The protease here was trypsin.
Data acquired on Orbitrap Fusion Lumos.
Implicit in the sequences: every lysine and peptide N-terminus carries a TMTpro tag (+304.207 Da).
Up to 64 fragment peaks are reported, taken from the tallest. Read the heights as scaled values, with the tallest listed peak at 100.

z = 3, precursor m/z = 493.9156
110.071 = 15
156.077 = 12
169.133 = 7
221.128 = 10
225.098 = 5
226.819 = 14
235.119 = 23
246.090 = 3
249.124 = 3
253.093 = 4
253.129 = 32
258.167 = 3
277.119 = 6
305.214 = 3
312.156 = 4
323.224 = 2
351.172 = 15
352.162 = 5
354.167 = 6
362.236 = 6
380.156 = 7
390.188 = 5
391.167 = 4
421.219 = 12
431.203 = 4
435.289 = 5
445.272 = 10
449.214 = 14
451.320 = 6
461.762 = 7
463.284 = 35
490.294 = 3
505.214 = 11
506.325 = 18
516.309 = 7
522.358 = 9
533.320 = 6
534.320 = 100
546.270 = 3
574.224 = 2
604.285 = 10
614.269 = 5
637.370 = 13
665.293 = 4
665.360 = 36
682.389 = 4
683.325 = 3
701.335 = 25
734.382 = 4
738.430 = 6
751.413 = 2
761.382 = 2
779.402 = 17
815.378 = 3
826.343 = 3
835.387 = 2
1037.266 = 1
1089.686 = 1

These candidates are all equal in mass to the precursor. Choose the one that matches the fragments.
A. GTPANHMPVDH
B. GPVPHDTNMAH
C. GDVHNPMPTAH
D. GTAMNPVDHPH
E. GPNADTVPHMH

Answer: D

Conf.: 99%
Ion assignments: 110.071 [immonium H] | 156.077 [y1] | 225.098 [internal DH-CO] | 235.119 [y2-H2O] | 246.090 [internal MN] | 253.093 [internal DH] | 253.129 [y2] | 305.214 [intact tag] | 312.156 [internal PVD] | 351.172 [y6++] | 352.162 [internal VDH] | 362.236 [b1] | 390.188 [y3] | 435.289 [a2] | 445.272 [b2-H2O] | 449.214 [internal PVDH] | 463.284 [b2] | 505.214 [y4] | 506.325 [a3] | 516.309 [b3-H2O] | 534.320 [b3] | 546.270 [internal PVDHP] | 604.285 [y5] | 637.370 [a4] | 665.360 [b4] | 683.325 [y6-H2O] | 701.335 [y6] | 751.413 [a5] | 779.402 [b5] | 815.378 [y7]